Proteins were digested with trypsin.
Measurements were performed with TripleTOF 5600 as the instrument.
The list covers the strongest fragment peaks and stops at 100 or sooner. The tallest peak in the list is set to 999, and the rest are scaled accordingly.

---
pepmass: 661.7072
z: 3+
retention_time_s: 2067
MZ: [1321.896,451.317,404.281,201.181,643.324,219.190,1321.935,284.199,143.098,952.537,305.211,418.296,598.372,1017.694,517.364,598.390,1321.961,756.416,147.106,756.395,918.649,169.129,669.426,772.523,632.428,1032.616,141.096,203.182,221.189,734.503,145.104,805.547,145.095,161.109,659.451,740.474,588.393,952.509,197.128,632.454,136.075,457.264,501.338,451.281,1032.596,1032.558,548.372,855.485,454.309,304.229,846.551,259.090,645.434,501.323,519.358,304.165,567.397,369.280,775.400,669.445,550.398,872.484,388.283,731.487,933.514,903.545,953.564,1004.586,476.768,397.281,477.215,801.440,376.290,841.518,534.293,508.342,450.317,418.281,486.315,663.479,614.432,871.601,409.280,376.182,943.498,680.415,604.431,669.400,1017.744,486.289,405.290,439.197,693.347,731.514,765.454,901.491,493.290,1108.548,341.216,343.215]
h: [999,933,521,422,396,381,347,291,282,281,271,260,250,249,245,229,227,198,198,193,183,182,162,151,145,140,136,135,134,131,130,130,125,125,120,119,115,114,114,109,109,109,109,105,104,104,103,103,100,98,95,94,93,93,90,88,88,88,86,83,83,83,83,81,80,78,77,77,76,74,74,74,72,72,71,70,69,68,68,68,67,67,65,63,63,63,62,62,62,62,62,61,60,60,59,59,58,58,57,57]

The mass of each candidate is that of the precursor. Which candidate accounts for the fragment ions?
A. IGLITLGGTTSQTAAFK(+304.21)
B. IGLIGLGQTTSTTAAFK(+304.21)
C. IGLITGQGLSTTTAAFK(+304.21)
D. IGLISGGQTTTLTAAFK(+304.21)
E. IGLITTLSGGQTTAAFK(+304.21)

Select B (IGLIGLGQTTSTTAAFK(+304.21)). Matched b and y ions: 7 for A, 9 for B, 7 for C, 7 for D and 7 for E.

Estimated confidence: very strong, 99%
Assignments:
451.317	y1
284.199	b3
598.390	y2
756.416	y12-H2O^2
669.426	y3
740.474	y4
454.309	b5
567.397	b6
397.281	b4
841.518	y5